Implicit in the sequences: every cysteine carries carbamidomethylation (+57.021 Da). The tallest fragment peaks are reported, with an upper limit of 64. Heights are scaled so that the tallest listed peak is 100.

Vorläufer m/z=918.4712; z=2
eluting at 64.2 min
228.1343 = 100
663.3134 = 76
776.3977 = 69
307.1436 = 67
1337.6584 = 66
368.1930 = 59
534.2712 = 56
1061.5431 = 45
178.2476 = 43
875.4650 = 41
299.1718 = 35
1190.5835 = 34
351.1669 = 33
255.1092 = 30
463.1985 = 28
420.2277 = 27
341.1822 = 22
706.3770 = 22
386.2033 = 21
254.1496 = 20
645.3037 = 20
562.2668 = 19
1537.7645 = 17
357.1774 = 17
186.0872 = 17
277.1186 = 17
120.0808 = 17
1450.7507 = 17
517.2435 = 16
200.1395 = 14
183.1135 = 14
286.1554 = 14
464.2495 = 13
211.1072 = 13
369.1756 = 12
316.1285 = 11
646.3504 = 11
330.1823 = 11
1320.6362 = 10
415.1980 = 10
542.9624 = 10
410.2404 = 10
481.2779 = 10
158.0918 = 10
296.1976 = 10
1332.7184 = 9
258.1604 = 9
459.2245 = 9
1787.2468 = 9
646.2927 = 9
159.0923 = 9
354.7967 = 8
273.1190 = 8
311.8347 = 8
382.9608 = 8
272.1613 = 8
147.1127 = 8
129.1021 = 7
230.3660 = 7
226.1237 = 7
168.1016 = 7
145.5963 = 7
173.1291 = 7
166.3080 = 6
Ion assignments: 120.0808: immonium F; 129.1021: y1-H2O; 147.1127: y1; 158.0918: NA-CO internal; 159.0923: immonium W; 186.0872: NA internal; 200.1395: a2; 211.1072: b2-NH3; 228.1343: b2; 254.1496: ASL-H2O internal; 255.1092: NAS-H2O internal; 258.1604: WV-CO internal; 272.1613: ASL internal; 273.1190: NAS internal; 277.1186: FE internal; 286.1554: WV internal; 299.1718: b3; 307.1436: y2; 316.1285: EW internal; 357.1774: IEN internal; 368.1930: b4-H2O; 369.1756: b4-NH3; 386.2033: b4; 415.1980: EWV internal; 420.2277: y3; 463.1985: FEW internal; 481.2779: b5-H2O; 517.2435: y4-NH3; 534.2712: y4; 562.2668: FEWV internal; 645.3037: y5-H2O; 646.2927: y5-NH3; 646.3504: b6; 663.3134: y5; 776.3977: y6; 875.4650: y7; 1061.5431: y8; 1190.5835: y9; 1320.6362: y10-NH3; 1337.6584: y10; 1450.7507: y11; 1537.7645: y12
First choice: LNASLFEWVIENLCK
Confidence in the match: 0.99
Mods: only the fixed ones
Chemical formula: C84H130N20O24S
Bond coverage: 13 of 14
Stretches of unproven order: L1-N2

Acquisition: The sample was sourced from Prevotella intermedia ATCC 25611 = DSM 20706. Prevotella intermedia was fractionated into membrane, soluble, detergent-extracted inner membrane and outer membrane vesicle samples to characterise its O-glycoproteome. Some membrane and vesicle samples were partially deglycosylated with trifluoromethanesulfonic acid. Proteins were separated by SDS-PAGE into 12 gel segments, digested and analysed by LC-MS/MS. Sample conditions: strain: ATCC 25611. Digestion of the proteins employed trypsin. The data come from Orbitrap Fusion Lumos.